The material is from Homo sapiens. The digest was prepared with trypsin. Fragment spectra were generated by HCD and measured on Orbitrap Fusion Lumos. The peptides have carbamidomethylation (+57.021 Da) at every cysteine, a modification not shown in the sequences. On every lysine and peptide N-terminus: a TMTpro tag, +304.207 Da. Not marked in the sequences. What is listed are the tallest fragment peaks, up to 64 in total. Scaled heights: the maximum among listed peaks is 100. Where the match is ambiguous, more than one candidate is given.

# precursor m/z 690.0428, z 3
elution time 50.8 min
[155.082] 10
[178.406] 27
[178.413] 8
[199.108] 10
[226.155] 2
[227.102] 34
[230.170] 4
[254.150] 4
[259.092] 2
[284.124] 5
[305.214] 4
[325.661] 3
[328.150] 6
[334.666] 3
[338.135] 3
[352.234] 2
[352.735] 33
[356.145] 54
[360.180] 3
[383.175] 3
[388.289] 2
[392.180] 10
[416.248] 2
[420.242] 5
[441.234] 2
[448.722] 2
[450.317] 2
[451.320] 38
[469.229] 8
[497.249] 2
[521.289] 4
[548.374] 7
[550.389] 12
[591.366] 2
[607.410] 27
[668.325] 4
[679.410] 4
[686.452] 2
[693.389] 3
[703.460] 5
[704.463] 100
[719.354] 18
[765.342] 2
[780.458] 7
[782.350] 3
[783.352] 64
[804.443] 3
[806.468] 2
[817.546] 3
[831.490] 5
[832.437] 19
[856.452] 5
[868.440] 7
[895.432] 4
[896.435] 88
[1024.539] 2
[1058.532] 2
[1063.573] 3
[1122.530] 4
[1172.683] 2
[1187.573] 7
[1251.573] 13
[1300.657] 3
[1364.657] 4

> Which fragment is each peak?
155.082	int PG
199.108	int PE-CO
227.102	int PE
254.150	int PGV
259.092	int EE
305.214	intact tag
338.135	int PEE-H2O
352.735	y4^2
356.145	int PEE
420.242	b1
451.320	y1
469.229	int LPEE
521.289	b2
550.389	y2
607.410	y3
668.325	b3
686.452	y4-H2O
704.463	y4
719.354	b4-CH4SO
765.342	b4-H2O
783.352	b4
817.546	y5
832.437	b5-CH4SO
868.440	a5
896.435	b5
1058.532	b7-CH4SO
1122.530	b7
1172.683	y8
1187.573	b8-CH4SO
1251.573	b8
1300.657	b9-CH4SO
1364.657	b9

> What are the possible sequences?
DTM(+15.99)DLPEELPGVK - confident